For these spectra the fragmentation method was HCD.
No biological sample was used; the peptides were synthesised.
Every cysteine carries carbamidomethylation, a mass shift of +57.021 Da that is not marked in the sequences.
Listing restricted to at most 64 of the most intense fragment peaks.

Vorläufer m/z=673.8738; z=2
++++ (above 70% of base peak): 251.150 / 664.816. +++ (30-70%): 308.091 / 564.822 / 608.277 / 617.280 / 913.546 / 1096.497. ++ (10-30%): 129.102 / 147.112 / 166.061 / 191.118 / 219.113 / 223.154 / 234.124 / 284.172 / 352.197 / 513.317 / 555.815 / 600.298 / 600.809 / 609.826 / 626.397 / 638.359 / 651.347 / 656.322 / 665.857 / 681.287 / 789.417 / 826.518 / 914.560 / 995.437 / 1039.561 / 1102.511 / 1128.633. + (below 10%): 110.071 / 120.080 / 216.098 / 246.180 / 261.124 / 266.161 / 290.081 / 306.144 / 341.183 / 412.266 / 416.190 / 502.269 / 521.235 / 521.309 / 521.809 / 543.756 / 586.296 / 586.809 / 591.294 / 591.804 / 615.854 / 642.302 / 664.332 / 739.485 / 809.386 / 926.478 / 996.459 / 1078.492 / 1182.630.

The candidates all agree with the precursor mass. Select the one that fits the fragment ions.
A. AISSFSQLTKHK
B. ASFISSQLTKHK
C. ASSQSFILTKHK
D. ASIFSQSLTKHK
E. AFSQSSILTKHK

Candidate E, AFSQSSILTKHK. Count of matched b and y ions: 6 for A, 8 for B, 8 for C, 6 for D and 16 for E.

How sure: secure
What each peak is:
  147.112 y1
  284.172 y2
  412.266 y3
  513.317 y4
  626.397 y5
  739.485 y6
  826.518 y7
  913.546 y8
  521.309 y9^2+
  1128.633 y10
  564.822 y10^2+
  638.359 y11^2+
  219.113 b2
  306.144 b3
  521.235 b5
  608.277 b6
  129.102 y1-18
  266.161 y2-18
  555.815 y10-18^2+
  416.190 b4-18
  1182.630 b11-18
  191.118 a2
  110.071 imm H
  120.080 imm F
  521.809 y9^2+ isotope